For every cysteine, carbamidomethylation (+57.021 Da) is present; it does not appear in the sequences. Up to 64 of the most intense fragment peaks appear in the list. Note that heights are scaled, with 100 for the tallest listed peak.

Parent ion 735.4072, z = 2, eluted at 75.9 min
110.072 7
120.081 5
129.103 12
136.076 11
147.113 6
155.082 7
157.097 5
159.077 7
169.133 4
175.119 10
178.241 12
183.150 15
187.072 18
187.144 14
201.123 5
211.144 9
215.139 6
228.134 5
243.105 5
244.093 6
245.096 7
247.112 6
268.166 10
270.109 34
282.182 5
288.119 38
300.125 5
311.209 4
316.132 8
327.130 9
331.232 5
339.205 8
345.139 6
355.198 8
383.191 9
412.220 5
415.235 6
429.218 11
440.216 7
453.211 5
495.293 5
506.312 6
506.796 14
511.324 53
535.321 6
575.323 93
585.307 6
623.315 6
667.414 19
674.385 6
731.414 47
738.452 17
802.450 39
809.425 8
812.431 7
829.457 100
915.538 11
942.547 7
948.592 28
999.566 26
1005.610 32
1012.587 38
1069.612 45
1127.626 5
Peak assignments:
y1 +K 147.113
y3 +AL 331.232
y5 +PM(ox) 575.323
y6 +V 674.385
y7 +G 731.414
y8 +A 802.450
y9 +L 915.538
y10 +P 1012.587
y10^2+ 506.796
y11 +G 1069.612
b2 +GE 187.072
b3 +T 288.119
y1-H2O 129.103
y5-CH4SO 511.324
y7-CH4SO 667.414
y8-CH4SO 738.452
y10-CH4SO 948.592
y11-CH4SO 1005.610
b3-H2O 270.109
b4-H2O 383.191
b5-H2O 440.216
a2 159.077
int(GP) 155.082
int(PL-CO) 183.150
int(TL-CO) 187.144
int(PL) 211.144
int(TL) 215.139
int(PM(ox)) 245.096
int(LGP) 268.166
int(PLA) 282.182
int(PM(ox)A) 316.132
int(GPLA) 339.205
int(PM(ox)AL) 429.218
int(PLAGVP) 535.321
Match: GETLGPLAGVPM(ox)ALK
Match probability: 0.99
PTMs: oxidation on M12; Formula: C65H112N16O20S; Calculated monoisotopic mass: 1468.7960 Da; Precursor mass error: +2.6 ppm; Explained intensity: 69%; Bond coverage: 11 of 14; Neutral mass: 1468.800 Da; Order not fixed by the main ion series: G1-E2, P11-M12, A13-L14
Another precursor seems to contribute: GVANQGLPPELAFR, charge 2, m/z 734.90; its peaks: b2 157.097, y1 175.119, b3 228.134, y4 506.312, y7 829.457, y8 942.547, y9 999.566, y10 1127.626

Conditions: Sample source (organism): Moorella thermoacetica ATCC 39073. Conditions of this sample: strain: ATCC 39073. Peptides were generated by digestion with trypsin. How were the spectra acquired? On Orbitrap Fusion Lumos, using HCD.